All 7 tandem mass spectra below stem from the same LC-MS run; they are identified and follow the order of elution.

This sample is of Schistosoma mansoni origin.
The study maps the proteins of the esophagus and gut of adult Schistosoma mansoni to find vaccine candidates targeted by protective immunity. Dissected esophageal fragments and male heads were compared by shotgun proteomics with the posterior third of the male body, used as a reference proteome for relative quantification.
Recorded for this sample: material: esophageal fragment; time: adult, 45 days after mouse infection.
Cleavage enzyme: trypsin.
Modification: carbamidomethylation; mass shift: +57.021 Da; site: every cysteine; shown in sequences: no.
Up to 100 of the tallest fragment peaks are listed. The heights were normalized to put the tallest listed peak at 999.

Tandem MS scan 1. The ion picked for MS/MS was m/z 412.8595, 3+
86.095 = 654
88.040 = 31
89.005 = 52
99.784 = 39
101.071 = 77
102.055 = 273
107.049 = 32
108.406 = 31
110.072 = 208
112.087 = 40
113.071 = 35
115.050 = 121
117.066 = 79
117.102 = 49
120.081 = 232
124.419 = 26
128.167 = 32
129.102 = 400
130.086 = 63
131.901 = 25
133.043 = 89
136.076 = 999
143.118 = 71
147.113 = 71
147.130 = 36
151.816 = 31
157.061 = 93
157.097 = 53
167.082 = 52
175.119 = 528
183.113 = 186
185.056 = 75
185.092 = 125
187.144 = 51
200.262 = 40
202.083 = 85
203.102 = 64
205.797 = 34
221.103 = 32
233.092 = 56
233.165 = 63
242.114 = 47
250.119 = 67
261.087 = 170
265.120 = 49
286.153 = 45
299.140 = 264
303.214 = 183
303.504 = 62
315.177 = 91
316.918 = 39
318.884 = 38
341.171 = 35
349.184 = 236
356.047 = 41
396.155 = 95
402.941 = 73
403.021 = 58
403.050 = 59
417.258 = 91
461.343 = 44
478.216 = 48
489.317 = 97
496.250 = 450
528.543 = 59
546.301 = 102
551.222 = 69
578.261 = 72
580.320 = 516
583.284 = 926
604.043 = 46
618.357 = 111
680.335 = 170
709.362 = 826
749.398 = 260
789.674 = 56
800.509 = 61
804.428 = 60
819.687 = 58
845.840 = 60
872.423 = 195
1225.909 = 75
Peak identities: 175.119: y1 | 303.214: y2 | 417.258: y3 | 580.320: y4 | 709.362: y5 | 872.423: y6 | 202.083: b2 | 185.056: b2-NH3 | 102.055: imm(E) | 112.087: imm(R-NH3) | 136.076: imm(Y)
Sequence: SNYYEYNKR
ID confidence: confident, 99%
Lower-ranked matches: -
Modifications: none
Elemental formula: C55H77N15O18
Cleavages seen: 7 of 8

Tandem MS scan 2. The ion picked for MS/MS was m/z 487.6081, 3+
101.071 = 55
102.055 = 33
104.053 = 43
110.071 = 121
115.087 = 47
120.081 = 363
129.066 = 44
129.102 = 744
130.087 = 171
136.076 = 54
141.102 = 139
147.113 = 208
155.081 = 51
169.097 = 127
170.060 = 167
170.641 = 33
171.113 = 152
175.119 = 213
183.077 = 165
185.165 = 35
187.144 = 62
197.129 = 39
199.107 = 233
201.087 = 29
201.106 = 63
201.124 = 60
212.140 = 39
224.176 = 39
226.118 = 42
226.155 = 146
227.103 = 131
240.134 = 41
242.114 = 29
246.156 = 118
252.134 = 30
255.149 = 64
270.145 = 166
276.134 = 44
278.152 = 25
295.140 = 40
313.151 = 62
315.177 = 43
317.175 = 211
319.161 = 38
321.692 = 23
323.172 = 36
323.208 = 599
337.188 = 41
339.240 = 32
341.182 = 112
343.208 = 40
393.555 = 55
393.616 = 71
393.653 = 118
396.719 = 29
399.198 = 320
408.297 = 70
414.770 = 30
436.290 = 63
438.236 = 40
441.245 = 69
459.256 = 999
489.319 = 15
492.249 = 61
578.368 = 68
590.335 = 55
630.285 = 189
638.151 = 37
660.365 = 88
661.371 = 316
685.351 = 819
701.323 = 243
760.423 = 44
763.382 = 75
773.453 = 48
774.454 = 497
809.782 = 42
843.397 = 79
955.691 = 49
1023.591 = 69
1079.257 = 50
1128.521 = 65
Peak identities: 147.113: y1 | 459.256: y5 | 685.351: y7 | 1023.591: y10 | 199.107: b2 | 270.145: b3 | 341.182: b4 | 438.236: b5 | 129.102: y1-H2O | 130.087: y1-NH3 | 201.124: y2-NH3 | 441.245: y5-H2O | 252.134: b3-H2O | 323.172: b4-H2O | 171.113: a2 | 240.134: int(PAA) | 242.114: int(PGS) | 313.151: int(PGSA) | 323.208: int(PPK) | 337.188: int(PAAP) | 339.240: int(PKI) | 436.290: int(PPKI) | 102.055: imm(E)
Sequence: TPAAPPKIPEPGSAK
ID confidence: confident, 99%
Lower-ranked matches: -
Modifications: none
Elemental formula: C66H109N17O20
Cleavages seen: 7 of 14

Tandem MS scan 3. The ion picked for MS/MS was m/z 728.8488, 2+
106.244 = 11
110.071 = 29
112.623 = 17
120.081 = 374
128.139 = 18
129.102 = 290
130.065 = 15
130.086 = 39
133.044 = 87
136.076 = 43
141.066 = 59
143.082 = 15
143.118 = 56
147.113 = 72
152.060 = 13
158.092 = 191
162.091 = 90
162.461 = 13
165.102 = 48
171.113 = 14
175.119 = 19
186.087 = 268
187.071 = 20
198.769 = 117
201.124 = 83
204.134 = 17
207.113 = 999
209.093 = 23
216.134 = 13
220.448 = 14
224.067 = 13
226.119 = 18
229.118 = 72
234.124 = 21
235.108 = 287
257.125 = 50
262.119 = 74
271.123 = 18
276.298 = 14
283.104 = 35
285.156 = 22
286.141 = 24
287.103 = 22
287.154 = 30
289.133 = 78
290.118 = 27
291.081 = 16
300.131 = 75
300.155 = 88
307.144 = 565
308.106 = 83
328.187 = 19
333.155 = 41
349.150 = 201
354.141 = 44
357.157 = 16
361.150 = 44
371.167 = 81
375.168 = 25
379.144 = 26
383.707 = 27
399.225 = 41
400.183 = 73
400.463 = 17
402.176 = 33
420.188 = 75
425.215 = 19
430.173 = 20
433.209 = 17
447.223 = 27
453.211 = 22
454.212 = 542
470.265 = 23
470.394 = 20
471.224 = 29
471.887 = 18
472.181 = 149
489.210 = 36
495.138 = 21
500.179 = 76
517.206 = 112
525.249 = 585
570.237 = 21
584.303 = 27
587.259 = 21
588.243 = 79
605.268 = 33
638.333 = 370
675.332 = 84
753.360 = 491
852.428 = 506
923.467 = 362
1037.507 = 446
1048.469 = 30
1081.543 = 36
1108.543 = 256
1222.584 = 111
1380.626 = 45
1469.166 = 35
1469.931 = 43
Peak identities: 147.113: y1 | 307.144: y2 | 454.212: y3 | 525.249: y4 | 638.333: y5 | 753.360: y6 | 852.428: y7 | 923.467: y8 | 1037.507: y9 | 1108.543: y10 | 1222.584: y11 | 235.108: b2 | 349.150: b3 | 420.188: b4 | 605.268: b6 | 129.102: y1-H2O | 130.086: y1-NH3 | 289.133: y2-H2O | 290.118: y2-NH3 | 402.176: b4-H2O | 517.206: b5-NH3 | 587.259: b6-H2O | 588.243: b6-NH3 | 207.113: a2 | 143.118: int(AV-CO) | 158.092: int(NA-CO) | 171.113: int(AV) | 186.087: int(NA) | 201.124: int(DI-CO) | 229.118: int(DI) | 234.124: int(FN-CO) | 257.125: int(ANA) | 262.119: int(FN) | 285.156: int(NAV) | 286.141: int(AVD) | 300.131: int(NAN) | 300.155: int(DIA) | 308.106: int(FC) | 328.187: int(VDI) | 333.155: int(FNA) | 371.167: int(NANA) | 379.144: int(AFC) | 399.225: int(AVDI) | 400.183: int(NAVD) | 447.223: int(DIAF) | 120.081: imm(F) | 133.044: imm(C(cam))
Sequence: SFNANAVDIAFCK
ID confidence: confident, 99%
Lower-ranked matches: -
Modifications: only the fixed ones
Elemental formula: C64H97N17O20S
Cleavages seen: 11 of 12

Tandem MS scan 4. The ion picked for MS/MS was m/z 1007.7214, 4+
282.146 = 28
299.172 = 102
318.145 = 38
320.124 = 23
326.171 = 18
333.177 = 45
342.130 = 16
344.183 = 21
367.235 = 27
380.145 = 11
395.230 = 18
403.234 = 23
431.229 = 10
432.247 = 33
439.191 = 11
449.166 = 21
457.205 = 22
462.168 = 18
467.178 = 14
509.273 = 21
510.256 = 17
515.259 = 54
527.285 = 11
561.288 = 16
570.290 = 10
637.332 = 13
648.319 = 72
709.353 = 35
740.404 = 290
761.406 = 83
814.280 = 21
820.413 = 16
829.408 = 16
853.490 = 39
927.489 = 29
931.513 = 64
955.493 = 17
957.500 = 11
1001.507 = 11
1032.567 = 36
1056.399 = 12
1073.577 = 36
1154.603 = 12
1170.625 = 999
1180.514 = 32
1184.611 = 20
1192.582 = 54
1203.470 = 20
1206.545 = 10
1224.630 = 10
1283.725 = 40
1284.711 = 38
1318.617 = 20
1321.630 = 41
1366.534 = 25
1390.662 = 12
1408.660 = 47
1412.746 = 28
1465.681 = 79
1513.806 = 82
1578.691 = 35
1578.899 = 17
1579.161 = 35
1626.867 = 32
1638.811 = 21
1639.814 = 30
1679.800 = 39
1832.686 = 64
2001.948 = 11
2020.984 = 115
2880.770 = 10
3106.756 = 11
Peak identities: 515.259: y4 | 740.404: y6 | 853.490: y7 | 1073.577: y9 | 1170.625: y10 | 1283.725: y11 | 1412.746: y12 | 1513.806: y13 | 1626.867: y14 | 467.178: b4 | 1832.686: b16 | 1154.603: y21-NH3^2 | 320.124: b3-H2O | 449.166: b4-H2O | 318.145: int(PGY) | 326.171: int(ITE-H2O) | 344.183: int(ITE) | 380.145: int(SEY) | 431.229: int(IPGY) | 457.205: int(PSGSQ) | 570.290: int(PSGSQI)
Sequence: YSSEYFEIGEHGSGCEPSGSQIITEIPGYIPKPNER
ID confidence: fairly confident, 90%
Lower-ranked matches: -
Modifications: only the fixed ones
Elemental formula: C177H263N45O61S
Cleavages seen: 11 of 35

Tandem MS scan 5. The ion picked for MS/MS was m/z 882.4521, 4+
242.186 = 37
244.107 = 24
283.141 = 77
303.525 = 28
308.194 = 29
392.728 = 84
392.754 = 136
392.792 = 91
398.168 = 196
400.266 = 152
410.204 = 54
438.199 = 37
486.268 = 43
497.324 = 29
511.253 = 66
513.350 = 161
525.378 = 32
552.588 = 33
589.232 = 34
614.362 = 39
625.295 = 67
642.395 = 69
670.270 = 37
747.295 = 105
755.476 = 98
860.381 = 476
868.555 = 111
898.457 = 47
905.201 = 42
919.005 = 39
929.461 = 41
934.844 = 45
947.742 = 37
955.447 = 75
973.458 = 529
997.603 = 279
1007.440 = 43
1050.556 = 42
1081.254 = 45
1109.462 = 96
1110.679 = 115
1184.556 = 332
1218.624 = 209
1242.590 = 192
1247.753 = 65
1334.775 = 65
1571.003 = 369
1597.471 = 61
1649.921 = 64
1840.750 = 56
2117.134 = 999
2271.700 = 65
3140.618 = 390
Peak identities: 400.266: y3 | 513.350: y4 | 642.395: y5 | 755.476: y6 | 868.555: y7 | 997.603: y8 | 1110.679: y9 | 1247.753: y10 | 1334.775: y11 | 1649.921: y14 | 2117.134: y19 | 511.253: b5 | 860.381: b8 | 973.458: b9 | 1184.556: b11 | 1050.556: y19-NH3^2 | 955.447: b9-H2O | 283.141: int(PQG) | 398.168: int(PQGD) | 438.199: int(PNPE)
Sequence: LPQGDSFDIPNPEPGQGQSDISHLEILELPKR
ID confidence: fairly confident, 90%
Lower-ranked matches: -
Modifications: none
Elemental formula: C155H244N42O52
Cleavages seen: 15 of 31

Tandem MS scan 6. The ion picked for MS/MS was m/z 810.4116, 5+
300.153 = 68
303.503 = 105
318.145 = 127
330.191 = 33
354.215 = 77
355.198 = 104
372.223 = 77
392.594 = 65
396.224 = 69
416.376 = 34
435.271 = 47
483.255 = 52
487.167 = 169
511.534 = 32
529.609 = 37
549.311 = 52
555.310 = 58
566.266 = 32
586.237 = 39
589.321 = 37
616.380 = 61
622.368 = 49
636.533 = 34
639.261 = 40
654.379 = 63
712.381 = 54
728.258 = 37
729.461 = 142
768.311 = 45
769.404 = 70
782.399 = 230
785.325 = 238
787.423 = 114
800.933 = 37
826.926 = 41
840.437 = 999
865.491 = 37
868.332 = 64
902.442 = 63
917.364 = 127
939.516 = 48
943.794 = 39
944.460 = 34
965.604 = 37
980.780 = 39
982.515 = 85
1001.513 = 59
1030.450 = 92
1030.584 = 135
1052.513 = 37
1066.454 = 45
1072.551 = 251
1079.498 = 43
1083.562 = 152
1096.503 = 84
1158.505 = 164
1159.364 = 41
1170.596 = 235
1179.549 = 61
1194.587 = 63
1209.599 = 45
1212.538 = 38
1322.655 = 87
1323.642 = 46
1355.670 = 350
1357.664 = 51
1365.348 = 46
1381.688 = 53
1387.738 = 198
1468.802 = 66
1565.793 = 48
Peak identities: 372.223: y3 | 622.368: y5 | 782.399: y6 | 982.515: y8 | 1083.562: y9 | 1170.596: y10 | 1355.670: y12 | 826.926: y15^2 | 435.271: b4 | 549.311: b5 | 712.381: b6 | 840.437: b7 | 1052.513: b9 | 354.215: y3-H2O | 355.198: y3-NH3 | 396.224: int(PLGQ) | 483.255: int(PLGQS)
Sequence: AILHNYQPDKDDNTMLQIIATSPLGQSTSICHIQPK
ID confidence: fairly confident, 90%
Lower-ranked matches: -
Modifications: only the fixed ones
Elemental formula: C175H283N49O57S2
Cleavages seen: 13 of 35

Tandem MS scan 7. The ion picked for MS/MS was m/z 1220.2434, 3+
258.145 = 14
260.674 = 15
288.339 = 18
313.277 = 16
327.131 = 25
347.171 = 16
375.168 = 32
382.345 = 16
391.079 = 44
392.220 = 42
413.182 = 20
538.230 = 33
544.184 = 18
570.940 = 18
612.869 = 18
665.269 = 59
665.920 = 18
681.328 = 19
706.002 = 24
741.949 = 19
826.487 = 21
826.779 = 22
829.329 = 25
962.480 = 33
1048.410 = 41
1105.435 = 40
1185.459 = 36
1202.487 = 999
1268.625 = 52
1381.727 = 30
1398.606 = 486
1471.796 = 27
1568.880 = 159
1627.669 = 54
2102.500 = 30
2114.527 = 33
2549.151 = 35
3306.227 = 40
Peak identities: 665.269: y5 | 1048.410: y8 | 1105.435: y9 | 1202.487: y10 | 1398.606: y12 | 1627.669: y14 | 1268.625: b13 | 1381.727: b14 | 1185.459: y10-NH3 | 258.145: int(GIS) | 327.131: int(YY) | 375.168: int(CTL) | 413.182: int(PWE) | 538.230: int(LYCT)
Sequence: AVGISPWEGAQTALYCTLINDPVPGGYYSNCER
ID confidence: fairly confident, 90%
Lower-ranked matches: -
Modifications: only the fixed ones
Elemental formula: C161H240N42O52S2
Cleavages seen: 8 of 32